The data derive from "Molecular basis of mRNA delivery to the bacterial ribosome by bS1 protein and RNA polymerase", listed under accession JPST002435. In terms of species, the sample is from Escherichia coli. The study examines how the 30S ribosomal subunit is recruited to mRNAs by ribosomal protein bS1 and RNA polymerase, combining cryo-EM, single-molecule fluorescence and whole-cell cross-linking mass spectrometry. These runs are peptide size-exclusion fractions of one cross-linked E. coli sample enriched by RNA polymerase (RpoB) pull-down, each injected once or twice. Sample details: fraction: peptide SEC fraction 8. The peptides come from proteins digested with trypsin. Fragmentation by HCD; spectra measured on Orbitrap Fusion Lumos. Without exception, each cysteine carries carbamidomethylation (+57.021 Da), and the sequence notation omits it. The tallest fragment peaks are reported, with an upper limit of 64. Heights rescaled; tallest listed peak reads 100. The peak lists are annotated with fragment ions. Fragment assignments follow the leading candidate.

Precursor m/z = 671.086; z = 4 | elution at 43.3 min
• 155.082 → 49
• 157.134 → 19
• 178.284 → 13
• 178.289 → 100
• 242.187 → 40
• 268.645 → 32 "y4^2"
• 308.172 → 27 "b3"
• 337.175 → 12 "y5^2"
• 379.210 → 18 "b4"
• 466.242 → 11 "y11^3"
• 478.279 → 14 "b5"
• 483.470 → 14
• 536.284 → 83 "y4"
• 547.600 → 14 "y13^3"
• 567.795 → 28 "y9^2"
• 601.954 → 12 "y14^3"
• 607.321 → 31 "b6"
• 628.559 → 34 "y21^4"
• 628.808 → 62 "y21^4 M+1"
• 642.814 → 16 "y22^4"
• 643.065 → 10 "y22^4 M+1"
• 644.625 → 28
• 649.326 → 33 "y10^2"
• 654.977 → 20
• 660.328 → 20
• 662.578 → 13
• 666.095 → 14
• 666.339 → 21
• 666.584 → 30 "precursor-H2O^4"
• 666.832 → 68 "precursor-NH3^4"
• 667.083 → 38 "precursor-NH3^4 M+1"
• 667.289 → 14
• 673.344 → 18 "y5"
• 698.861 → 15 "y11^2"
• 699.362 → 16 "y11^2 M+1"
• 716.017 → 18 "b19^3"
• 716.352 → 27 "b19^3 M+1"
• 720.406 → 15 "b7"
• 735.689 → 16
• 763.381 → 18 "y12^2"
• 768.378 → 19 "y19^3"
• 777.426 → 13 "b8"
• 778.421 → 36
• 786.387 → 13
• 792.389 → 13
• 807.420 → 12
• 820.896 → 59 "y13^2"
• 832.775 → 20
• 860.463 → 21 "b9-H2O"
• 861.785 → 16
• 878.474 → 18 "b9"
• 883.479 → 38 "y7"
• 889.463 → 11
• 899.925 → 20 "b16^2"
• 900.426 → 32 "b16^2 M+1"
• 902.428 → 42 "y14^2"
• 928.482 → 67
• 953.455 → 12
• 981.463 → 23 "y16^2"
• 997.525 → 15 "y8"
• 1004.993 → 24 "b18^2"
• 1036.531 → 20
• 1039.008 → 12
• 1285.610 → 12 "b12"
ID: LGHAVELGTYDEVYHNPLHPYTR
Conf.: almost certain
Next best: n/a
Modifications: none
Formula: C122H177N33O36
Calculated monoisotopic mass: 2680.3034 Da
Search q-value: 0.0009
Protein match: Oligopeptide transport ATP-binding protein OppF (oppF, P77737)
Organism: Escherichia coli
Residues the ladder does not order: P17-L18, P20-R23